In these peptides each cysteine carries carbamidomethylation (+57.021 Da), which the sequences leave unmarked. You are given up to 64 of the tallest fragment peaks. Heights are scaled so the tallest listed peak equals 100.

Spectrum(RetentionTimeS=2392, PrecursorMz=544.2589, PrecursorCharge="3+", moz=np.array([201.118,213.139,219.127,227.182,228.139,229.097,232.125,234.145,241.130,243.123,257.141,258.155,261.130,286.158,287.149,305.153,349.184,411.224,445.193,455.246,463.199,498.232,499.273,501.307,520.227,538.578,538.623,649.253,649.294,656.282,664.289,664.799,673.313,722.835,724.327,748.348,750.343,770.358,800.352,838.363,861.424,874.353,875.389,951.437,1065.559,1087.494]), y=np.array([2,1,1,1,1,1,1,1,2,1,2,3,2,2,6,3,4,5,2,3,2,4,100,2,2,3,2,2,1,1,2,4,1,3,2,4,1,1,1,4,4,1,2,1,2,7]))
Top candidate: WVQEHINNFGGDSK
Chance of being right: 90%
Calculated monoisotopic mass: 1629.7536 Da
Backbone bonds with an ion: 6 of 13
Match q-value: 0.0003
Protein: Carboxylesterase 2b (ces2b, A0A8C7NTF2)
Residues: 202-215
Species: Oncorhynchus mykiss
Precursor neutral mass: 1629.755 Da
Matched peaks: 838.363 -> y8, 664.799 -> y12-NH3^2, 258.155 -> a2, 538.578 -> parent-NH3^3, 722.835 -> y13^2, 724.327 -> y7, 286.158 -> b2, 673.313 -> y12^2, 234.145 -> y2, 951.437 -> y9

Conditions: Taxonomy: Oncorhynchus mykiss. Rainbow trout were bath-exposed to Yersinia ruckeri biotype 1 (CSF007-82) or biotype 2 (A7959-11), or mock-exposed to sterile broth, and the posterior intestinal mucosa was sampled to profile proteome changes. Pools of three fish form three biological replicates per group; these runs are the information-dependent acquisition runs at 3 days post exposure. Conditions of this sample: material: posterior intestinal mucosa; treatment: Yersinia ruckeri biotype 1 (CSF007-82) bath exposure; time: 3 days post exposure; extract: FASP tryptic digest. The enzyme used for digestion was trypsin. The spectra were recorded on TripleTOF 5600.